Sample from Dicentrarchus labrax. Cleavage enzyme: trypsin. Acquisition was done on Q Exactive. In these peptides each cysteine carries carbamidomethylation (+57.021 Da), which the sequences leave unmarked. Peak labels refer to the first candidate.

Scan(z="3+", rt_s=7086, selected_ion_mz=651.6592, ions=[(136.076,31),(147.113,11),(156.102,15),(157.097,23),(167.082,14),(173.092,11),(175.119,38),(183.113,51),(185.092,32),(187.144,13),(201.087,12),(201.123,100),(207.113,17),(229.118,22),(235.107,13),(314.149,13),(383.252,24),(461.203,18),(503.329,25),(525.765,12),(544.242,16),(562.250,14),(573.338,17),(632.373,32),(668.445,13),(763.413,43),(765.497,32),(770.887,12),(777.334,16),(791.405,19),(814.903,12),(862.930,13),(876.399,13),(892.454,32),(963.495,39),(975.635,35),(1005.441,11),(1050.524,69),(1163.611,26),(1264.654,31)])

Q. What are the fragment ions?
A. 175.119 -> y1 | 503.329 -> y4 | 632.373 -> y5 | 763.413 -> y6 | 892.454 -> y7 | 963.495 -> y8 | 1050.524 -> y9 | 525.765 -> y9^2+ | 1163.611 -> y10 | 1264.654 -> y11 | 770.887 -> y13^2+ | 862.930 -> y15^2+ | 229.118 -> b2 | 201.123 -> a2 | 157.097 -> int PS-CO | 167.082 -> int PS-H2O | 173.092 -> int AE-CO | 185.092 -> int PS | 201.087 -> int AE | 207.113 -> int SF-CO | 235.107 -> int SF | 461.203 -> int PSFE | 562.250 -> int PSFET

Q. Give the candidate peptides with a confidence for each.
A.
1. EVPSFETLSAEMESLKR, probability 99%

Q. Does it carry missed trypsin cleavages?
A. 1, namely after K16.

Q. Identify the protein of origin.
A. ethanolamine kinase (LOC127352879, A0A8P4G6S4), residues 192 to 208.

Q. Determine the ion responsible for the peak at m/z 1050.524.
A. Identity of m/z 1050.524: y9 - the last 9 residues (SAEMESLKR), charge 1+.